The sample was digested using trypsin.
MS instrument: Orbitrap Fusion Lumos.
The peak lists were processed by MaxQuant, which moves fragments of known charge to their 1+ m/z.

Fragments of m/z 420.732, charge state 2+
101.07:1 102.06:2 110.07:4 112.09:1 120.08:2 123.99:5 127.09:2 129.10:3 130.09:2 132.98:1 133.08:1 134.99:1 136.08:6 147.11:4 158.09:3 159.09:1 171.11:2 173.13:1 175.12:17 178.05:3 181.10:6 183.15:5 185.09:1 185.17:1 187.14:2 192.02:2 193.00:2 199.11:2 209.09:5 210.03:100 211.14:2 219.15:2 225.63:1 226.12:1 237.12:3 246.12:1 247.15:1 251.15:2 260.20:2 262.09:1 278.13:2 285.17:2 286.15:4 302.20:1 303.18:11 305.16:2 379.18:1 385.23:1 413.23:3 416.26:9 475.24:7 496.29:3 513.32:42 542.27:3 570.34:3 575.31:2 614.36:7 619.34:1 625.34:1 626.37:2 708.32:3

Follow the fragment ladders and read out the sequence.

The 2+ precursor at m/z 420.732 corresponds to a neutral mass of 839.449 Da.

y ladder, read from the C-terminal end, beginning with water plus a proton (19.018):
y1 175.12: +156.10 = R
y2 303.18: +128.06 = Q
y3 416.26: +113.08 = L/I
y4 513.32: +97.06 = P
y5 614.36: +101.04 = T
Subtracting the last y ion from MH+: 226.10 = possibly E + P

Together the steps give (226.10 Da)TPLQR, with each open stretch written as its mass. Each L may be isoleucine.

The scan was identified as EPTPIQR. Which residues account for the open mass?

The gap of 226.10 is EP, calculated 226.095.
Calculated mass 839.450 Da; observed 839.449 Da.

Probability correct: 99%
Fragment assignments:
mz,ion
101.07,immonium Q
102.06,a1
112.09,immonium R-NH3
158.09,y1-NH3
175.12,y1
199.11,a2
209.09,b2-H2O
285.17,y2-H2O
286.15,y2-NH3
303.18,y2
416.26,y3
496.29,y4-NH3
513.32,y4
614.36,y5